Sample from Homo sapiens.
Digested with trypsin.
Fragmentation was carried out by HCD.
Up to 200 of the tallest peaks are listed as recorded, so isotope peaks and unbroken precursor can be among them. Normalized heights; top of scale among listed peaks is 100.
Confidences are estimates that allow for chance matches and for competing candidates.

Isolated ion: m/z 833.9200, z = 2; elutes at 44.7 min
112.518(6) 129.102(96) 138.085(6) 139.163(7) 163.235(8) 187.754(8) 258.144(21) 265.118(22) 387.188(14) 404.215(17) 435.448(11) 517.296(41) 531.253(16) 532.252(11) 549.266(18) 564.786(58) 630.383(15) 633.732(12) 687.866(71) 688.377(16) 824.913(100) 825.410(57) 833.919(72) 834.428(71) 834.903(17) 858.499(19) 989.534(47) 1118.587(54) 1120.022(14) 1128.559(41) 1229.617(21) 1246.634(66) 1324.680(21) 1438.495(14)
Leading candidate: EYKQEMDLLLQEK
Posterior probability: 99%
Chemical formula: C73H119N17O25S
Calculated mass: 1665.8284 Da
Explained intensity: 71%
Backbone bonds with an ion: 8 of 12
Source protein: Zinc finger C4H2 domain-containing protein (ZC4H2, Q9NQZ6)
Explained peaks:
y1-H2O: 129.102
y2-H2O: 258.144
a2: 265.118
y3-NH3: 387.188
y3: 404.215
y4: 517.296
b4-H2O: 531.253
b4-H2O isotope: 532.252
b4: 549.266
y5: 630.383
y11²⁺: 687.866
precursor-H2O²⁺: 824.913
precursor-H2O²⁺ isotope: 825.410
precursor²⁺: 833.919
y7: 858.499
y8: 989.534
y9: 1118.587
y10-NH3: 1229.617
y10: 1246.634